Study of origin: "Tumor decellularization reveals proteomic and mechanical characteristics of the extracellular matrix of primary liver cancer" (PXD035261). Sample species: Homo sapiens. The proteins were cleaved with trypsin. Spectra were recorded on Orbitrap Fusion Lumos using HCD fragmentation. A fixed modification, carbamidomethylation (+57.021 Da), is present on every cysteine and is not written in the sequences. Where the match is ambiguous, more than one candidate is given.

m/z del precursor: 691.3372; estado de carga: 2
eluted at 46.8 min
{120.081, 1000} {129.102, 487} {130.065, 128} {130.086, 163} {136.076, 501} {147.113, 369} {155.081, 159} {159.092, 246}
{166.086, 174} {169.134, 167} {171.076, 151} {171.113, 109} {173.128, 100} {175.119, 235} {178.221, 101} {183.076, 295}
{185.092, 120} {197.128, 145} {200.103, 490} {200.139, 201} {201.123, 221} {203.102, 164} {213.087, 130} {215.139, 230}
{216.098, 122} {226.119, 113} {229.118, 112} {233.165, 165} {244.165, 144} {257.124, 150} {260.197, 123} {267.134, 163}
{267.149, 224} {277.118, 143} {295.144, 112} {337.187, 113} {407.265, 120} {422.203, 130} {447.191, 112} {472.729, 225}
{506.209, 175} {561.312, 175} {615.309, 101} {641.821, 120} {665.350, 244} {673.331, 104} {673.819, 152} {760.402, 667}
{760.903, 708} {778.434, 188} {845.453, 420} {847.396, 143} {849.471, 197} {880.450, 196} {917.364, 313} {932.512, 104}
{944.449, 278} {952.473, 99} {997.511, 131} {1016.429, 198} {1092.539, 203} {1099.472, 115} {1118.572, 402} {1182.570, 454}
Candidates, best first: {"AQGEM[Oxidation]ALEEFLK": "99%"}
Modified residues: oxidation on M5
Formula: C60H96N14O21S
Calculated mass: 1380.6595 Da
Precursor mass error: +0.2 ppm
Explained intensity: 34%
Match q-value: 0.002
Source protein: Cytoplasmic dynein 1 heavy chain 1 (DYNC1H1, Q14204)
Residues: 1453-1464
Protein's organism: Homo sapiens
Precursor neutral mass: 1380.660 Da
Cleavage: one end was not made by the enzyme
Fragment ions:
| m/z | ion |
|---|---|
| 120.081 | imm. F |
| 129.102 | y1-H2O |
| 130.086 | y1-NH3 |
| 147.113 | y1 |
| 183.076 | b2-NH3 |
| 200.103 | b2 |
| 257.124 | b3 |
| 260.197 | y2 |
| 407.265 | y3 |
| 665.350 | y5 |
| 778.434 | y6 |
| 849.471 | y7 |
| 932.512 | y8-CH4SO |
| 1118.572 | y10-CH4SO |
| 1182.570 | y10 |